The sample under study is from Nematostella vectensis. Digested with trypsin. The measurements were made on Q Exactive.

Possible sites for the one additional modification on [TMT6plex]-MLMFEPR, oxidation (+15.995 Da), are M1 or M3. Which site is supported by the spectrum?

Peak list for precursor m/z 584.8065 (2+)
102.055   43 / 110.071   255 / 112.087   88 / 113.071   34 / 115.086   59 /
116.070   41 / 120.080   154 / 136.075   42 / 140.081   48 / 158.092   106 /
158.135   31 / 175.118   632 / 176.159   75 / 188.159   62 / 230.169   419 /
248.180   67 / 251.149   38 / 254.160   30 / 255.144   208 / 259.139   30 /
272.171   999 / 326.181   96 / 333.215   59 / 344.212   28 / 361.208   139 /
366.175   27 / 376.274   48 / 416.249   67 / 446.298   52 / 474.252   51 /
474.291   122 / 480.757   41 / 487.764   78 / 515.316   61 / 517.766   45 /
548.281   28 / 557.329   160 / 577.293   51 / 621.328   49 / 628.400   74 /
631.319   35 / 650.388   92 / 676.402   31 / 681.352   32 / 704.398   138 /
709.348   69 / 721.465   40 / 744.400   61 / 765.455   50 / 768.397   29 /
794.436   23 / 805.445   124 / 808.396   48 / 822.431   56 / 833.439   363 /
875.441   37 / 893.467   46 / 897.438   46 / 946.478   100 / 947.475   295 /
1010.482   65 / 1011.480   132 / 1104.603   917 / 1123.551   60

It is on M3, making the peptide [TMT6plex]-MLM[Oxidation]FEPR. The site that agrees with b1 at 361.208, b2 at 474.291 and y6 at 808.396 is M3 and not M1.

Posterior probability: 0.99
Ion assignments:
102.055	imm(E)
112.087	imm(R-NH3)
120.080	imm(F)
158.092	y1-NH3
175.118	y1
230.169	cleaved tag
254.160	y2-H2O
255.144	y2-NH3
272.171	y2
333.215	a1
361.208	b1
446.298	a2
474.291	b2
548.281	y4
557.329	b3-CH4SO
621.328	b3
631.319	y5-CH4SO
704.398	b4-CH4SO
744.400	y6-CH4SO
768.397	b4
808.396	y6
833.439	b5-CH4SO
897.438	b5